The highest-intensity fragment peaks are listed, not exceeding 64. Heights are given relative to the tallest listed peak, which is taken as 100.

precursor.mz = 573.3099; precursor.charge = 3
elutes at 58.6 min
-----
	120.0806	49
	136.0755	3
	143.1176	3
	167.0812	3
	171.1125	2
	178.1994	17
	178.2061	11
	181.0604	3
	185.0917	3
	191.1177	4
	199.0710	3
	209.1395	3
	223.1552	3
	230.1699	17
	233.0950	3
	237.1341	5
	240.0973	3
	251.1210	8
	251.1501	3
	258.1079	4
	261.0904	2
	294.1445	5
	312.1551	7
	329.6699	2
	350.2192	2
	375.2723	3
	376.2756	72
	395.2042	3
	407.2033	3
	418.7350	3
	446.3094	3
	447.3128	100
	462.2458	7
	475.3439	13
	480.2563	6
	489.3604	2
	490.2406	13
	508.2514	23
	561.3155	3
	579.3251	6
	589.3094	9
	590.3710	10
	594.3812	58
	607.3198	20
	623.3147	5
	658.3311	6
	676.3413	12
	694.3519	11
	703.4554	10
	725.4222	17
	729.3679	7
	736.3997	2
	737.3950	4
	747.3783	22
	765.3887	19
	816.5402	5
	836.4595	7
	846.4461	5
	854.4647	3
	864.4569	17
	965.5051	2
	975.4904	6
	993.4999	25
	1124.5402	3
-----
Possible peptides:
* EQLHVSAVEMFAK(+229.16) - 99%
Chemical formula: C74[13C]4H125N18[15N]O22S; Monoisotopic mass: 1716.9072 Da; Intensity explained: 79%; Cleavages seen: 10 of 12; Species: Mus musculus; Order not shown by the fragments: E1-Q2, L3-H4
Peak labels:
m/z 447.3128: y2
m/z 376.2756: y1
m/z 594.3812: y3
m/z 120.0806: imm F
m/z 993.4999: b9
m/z 508.2514: b4
m/z 747.3783: b7-H2O
m/z 607.3198: b5
m/z 765.3887: b7
m/z 230.1699: whole tag
m/z 725.4222: y4
m/z 864.4569: b8
m/z 490.2406: b4-H2O
m/z 676.3413: b6-H2O
m/z 694.3519: b6
m/z 589.3094: b5-H2O
m/z 836.4595: y5-H2O
m/z 975.4904: b9-H2O
m/z 579.3251: a5
m/z 480.2563: a4
m/z 846.4461: b8-H2O
m/z 237.1341: HV internal
m/z 258.1079: b2
m/z 737.3950: a7
m/z 223.1552: LH-CO internal
m/z 251.1501: LH internal
m/z 143.1176: AV-CO internal
m/z 418.7350: y5-H2O(2+)
m/z 240.0973: b2-H2O
m/z 233.0950: EM-CO internal
m/z 1124.5402: b10
m/z 395.2042: HVSA internal
m/z 209.1395: HV-CO internal
m/z 854.4647: y5
m/z 171.1125: AV internal
m/z 350.2192: LHV internal
m/z 965.5051: a9
m/z 261.0904: EM internal

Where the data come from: Sample origin: Mus musculus. The protein sample was treated with trypsin for digestion. Instrument used: Orbitrap Fusion Lumos. Fragmentation used: HCD.